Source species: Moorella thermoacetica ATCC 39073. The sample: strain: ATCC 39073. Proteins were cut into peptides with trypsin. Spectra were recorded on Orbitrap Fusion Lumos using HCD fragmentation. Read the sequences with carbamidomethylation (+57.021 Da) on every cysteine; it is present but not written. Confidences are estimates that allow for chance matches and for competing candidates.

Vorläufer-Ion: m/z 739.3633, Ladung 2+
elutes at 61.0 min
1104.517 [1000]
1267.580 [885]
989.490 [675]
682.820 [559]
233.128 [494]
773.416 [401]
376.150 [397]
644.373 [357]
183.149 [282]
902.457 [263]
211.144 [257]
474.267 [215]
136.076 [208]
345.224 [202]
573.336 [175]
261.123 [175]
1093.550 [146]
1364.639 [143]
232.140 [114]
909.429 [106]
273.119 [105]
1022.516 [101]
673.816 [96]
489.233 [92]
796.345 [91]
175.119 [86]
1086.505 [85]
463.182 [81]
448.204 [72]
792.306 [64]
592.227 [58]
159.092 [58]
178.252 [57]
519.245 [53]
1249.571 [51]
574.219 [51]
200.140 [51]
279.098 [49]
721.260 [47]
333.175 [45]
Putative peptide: LPYDSEEAVELGR
Conf.: 99%
Mods: none
Calculated mass: 1476.7096 Da
Precursor mass error: +1.6 ppm
Intensity explained: 88%
Bond coverage: 12 of 12
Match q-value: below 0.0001
Precursor neutral mass: 1476.712 Da
Matched peaks:
136.076 → imm Y
175.119 → y1
183.149 → a2
211.144 → b2
232.140 → y2
233.128 → internal PY-CO
261.123 → internal PY
279.098 → internal YD
345.224 → y3
376.150 → internal PYD
463.182 → internal PYDS
474.267 → y4
489.233 → b4
573.336 → y5
592.227 → internal PYDSE
644.373 → y6
673.816 → y12-H2O²⁺
682.820 → y12²⁺
773.416 → y7
902.457 → y8
989.490 → y9
1086.505 → y10-H2O
1104.517 → y10
1249.571 → y11-H2O
1267.580 → y11
1364.639 → y12
Likely interfering peptide: SANIALINYADGEK, charge 2, m/z 739.88; its peaks: b3 273.119, y3 333.175, y4 448.204, y5 519.245, y7 796.345, y8 909.429, y9 1022.516, y10 1093.550